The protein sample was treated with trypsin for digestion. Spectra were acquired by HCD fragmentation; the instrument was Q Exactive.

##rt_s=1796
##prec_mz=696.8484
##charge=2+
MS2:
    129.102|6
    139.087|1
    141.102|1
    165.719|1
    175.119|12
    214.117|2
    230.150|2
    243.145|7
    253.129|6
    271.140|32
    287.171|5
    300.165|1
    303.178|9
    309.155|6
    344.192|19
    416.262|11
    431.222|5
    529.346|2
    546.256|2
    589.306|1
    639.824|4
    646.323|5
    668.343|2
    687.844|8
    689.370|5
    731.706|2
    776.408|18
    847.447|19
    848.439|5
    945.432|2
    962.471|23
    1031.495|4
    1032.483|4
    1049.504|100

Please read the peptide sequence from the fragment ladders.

Taking the precursor at m/z 696.8484 with its charge of 2+, we get a neutral mass of 1391.682 Da.

y ladder as read from the C-terminus, with water plus a proton (19.018) as the base:
y1 175.119: +156.101 = R
y2 303.178: +128.059 = Q
y3 416.262: +113.084 = L/I
y4 529.346: +113.084 = L/I
y5 689.370: +160.024 = C(+57.02)
y6 776.408: +87.038 = S
y7 847.447: +71.039 = A
y8 962.471: +115.024 = D
y9 1049.504: +87.033 = S
From: last y ion; to: whole peptide (MH+); difference: 343.19 = a gap, left open

The b ladder begins at 1.007 (a proton) and is read from the N-terminus:
b(n) 344.192: +343.185 = a gap, left open
b(n) 431.222: +87.030 = S
b(n) 546.256: +115.034 = D

So far the sequence reads [gap 343.185]SDASC[+57.0215]LLQR, with masses in place of the unread parts. Each L may be isoleucine.

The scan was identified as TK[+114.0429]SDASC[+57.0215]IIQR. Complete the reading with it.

343.185 = TK[+114.0429] (calculated 343.186)
Calculated mass 1391.683 Da; observed 1391.682 Da.

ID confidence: confident, 99%
Assignments: 175.119 = y1 | 303.178 = y2 | 416.262 = y3 | 529.346 = y4 | 689.370 = y5 | 776.408 = y6 | 847.447 = y7 | 962.471 = y8 | 1049.504 = y9 | 646.323 = y10^2 | 344.192 = b2 | 431.222 = b3 | 546.256 = b4 | 1031.495 = y9-H2O | 1032.483 = y9-NH3 | 687.844 = parent-H2O^2